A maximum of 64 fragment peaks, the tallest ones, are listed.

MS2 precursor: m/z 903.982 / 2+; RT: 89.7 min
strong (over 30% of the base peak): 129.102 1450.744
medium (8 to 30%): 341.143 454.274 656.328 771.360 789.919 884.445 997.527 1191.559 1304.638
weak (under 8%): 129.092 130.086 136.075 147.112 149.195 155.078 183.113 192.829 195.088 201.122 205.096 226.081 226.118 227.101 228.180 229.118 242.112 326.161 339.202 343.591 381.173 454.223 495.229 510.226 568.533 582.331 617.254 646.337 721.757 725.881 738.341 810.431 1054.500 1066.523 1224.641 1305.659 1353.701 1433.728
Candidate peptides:
- DLKPENILLDSDGHIK, 99%
Mods: none | Monoisotopic mass: 1805.9523 Da | Matched intensity: 72%
Annotation: 1450.744: y13, 129.102: y1-H2O, 997.527: y9, 884.445: y8, 771.360: y7, 656.328: y6, 341.143: PEN internal, 789.919: y14++, 1224.641: y11, 201.122: a2, 725.881: y13++, 1353.701: b12, 1433.728: y13-NH3, 810.431: b7, 147.112: y1, 227.101: PE internal, 339.202: b3-H2O, 229.118: b2, 195.088: GH internal, 130.086: y1-NH3

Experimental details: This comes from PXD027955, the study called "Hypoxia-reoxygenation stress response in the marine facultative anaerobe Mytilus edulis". Derived from Mytilus edulis. Enzyme used for proteolysis: trypsin. Instrument | Q Exactive.